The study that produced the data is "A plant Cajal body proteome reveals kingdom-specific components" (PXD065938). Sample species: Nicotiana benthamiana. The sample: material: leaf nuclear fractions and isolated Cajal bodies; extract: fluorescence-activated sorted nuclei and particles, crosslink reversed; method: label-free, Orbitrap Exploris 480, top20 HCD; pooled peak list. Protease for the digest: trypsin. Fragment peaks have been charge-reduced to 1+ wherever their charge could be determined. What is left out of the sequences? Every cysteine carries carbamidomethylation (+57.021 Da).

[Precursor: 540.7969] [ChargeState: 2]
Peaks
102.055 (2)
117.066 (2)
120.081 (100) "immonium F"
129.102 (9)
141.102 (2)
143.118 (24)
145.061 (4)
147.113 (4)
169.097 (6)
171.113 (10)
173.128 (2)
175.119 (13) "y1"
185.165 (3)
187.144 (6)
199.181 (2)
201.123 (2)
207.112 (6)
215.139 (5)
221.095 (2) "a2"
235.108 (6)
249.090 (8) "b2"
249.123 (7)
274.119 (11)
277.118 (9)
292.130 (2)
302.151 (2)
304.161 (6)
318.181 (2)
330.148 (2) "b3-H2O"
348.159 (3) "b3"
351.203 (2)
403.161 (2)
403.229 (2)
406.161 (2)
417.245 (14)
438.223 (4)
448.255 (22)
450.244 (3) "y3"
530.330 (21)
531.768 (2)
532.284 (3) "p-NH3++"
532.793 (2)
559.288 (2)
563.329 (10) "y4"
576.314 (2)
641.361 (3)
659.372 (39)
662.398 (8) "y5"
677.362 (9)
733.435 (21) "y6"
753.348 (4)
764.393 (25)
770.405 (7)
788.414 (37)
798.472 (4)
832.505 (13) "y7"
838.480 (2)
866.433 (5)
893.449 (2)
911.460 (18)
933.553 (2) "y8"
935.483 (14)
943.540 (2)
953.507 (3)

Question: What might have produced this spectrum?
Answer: M(ox)TVAVLFQR (99%)

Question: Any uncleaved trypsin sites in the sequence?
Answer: No, none.

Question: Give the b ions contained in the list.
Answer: b2 and b3.

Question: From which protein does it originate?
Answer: Uncharacterized protein LOC104239479 (LOC104239479, A0A1U7XS05, Nicotiana sylvestris), residues 817 to 825 (shared; other genes: 4).